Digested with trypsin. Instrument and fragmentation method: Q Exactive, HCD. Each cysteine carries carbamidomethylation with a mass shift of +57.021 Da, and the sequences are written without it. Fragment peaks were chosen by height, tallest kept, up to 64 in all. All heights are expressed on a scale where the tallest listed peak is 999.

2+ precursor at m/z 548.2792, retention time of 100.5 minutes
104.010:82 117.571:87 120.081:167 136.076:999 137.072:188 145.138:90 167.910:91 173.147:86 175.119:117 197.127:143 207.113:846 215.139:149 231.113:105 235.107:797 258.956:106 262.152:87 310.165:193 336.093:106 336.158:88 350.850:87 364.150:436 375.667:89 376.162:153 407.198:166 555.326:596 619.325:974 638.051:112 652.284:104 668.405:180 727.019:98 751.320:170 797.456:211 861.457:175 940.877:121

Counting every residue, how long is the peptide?
Number of residues: 9.

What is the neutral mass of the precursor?
1094.544 Da, from (m/z − 1.00728) × 2.

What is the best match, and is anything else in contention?
YAELPLM[+15.9949]SR
Assignment confidence: 0.99

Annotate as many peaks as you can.
136.076 -> Y immonium, 175.119 -> y1, 207.113 -> a2, 235.107 -> b2, 262.152 -> y2, 310.165 -> y5++, 336.158 -> a3, 364.150 -> b3, 555.326 -> y5-CH4SO, 619.325 -> y5, 797.456 -> y7-CH4SO, 861.457 -> y7

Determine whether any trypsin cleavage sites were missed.
Count: 0.

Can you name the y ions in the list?
y1, y2, y5 and y7.

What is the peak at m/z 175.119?
Peak at m/z 175.119, assigned y1: the last residue (R), charge 1+.

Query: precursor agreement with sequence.
The expected m/z is 548.2788, making the error +0.7 ppm.